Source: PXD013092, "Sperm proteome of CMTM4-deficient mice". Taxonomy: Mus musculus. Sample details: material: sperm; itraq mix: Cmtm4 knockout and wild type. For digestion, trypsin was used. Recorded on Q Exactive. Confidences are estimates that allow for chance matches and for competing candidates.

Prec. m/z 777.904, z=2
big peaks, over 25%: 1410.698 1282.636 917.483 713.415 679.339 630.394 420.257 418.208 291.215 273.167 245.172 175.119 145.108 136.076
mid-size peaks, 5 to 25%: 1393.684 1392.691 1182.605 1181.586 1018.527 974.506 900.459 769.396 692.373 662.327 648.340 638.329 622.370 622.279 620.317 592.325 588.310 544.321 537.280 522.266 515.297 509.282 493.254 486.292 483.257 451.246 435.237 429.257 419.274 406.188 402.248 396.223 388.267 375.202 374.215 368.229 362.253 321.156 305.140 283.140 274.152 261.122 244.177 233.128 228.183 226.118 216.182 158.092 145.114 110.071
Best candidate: [iTRAQ4plex]-QTYTPQGLSPYR 99%
Intensity explained: 49%
Cleavages seen: 8 of 11
Measured neutral mass: 1553.793 Da
Ion assignments: y1 (175.12); y3 (435.24); y4 (522.27); y6 (692.37); y8 (917.48); y9 (1018.53); y10 (1181.59); y11 (1282.64); b1 (273.17); b2 (374.22); b3 (537.28); b4 (638.33); y1-NH3 (158.09); y2-NH3 (321.16); y3-NH3 (418.21); y8-NH3 (900.46); b4-H2O (620.32); a1 (245.17); a3 (509.28); precursor-NH3^2+ (769.40); internal PQG (283.14); internal PQGL (396.22); internal PQGLS (483.26); imm(Y) (136.08); tag ion (145.11)